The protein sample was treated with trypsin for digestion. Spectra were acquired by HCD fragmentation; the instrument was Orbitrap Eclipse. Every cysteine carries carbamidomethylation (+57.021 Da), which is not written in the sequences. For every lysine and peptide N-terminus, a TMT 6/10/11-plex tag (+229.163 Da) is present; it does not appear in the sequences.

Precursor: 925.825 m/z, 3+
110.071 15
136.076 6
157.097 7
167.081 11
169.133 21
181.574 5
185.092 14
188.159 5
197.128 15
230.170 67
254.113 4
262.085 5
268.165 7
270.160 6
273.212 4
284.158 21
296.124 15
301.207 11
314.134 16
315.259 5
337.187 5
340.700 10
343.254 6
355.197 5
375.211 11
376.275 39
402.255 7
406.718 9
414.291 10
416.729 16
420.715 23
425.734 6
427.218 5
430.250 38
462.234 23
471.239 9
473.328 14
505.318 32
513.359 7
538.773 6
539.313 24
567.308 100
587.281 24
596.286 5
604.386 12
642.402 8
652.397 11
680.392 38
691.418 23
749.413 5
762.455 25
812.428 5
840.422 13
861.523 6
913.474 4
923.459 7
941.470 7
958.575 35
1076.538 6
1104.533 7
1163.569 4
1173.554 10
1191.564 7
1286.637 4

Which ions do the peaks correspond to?
376.275 [y1], 505.318 [y2], 604.386 [y3], 691.418 [y4], 762.455 [y5], 861.523 [y6], 958.575 [y7], 301.207 [b1], 430.250 [b2], 567.308 [b3], 284.158 [b3(2+)], 680.392 [b4], 340.700 [b4(2+)], 840.422 [b5], 420.715 [b5(2+)], 941.470 [b6], 471.239 [b6(2+)], 1104.533 [b7], 1191.564 [b8], 596.286 [b8(2+)], 923.459 [b6-H2O], 462.234 [b6-H2O(2+)], 1173.554 [b8-H2O], 587.281 [b8-H2O(2+)], 1286.637 [b9-H2O], 273.212 [a1], 402.255 [a2], 539.313 [a3], 652.397 [a4], 812.428 [a5], 913.474 [a6], 1076.538 [a7], 1163.569 [a8], 157.097 [internal SP-CO], 167.081 [internal SP-H2O], 169.133 [internal PV-CO], 185.092 [internal SP], 197.128 [internal PV], 262.085 [internal CT], 268.165 [internal PVA], 296.124 [internal PSE-H2O], 314.134 [internal PSE], 355.197 [internal PVAS], 427.218 [internal PSEL], 110.071 [H immonium], 136.076 [Y immonium], 230.170 [whole tag]

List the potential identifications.
1. AEHICTYSLSPSELPVASVEK [very high, 99%]

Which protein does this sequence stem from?
Reticulon-3 (Rtn3, Q9ES97), residues 208 to 228.

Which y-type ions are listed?
y1, y2, y3, y4, y5, y6 and y7.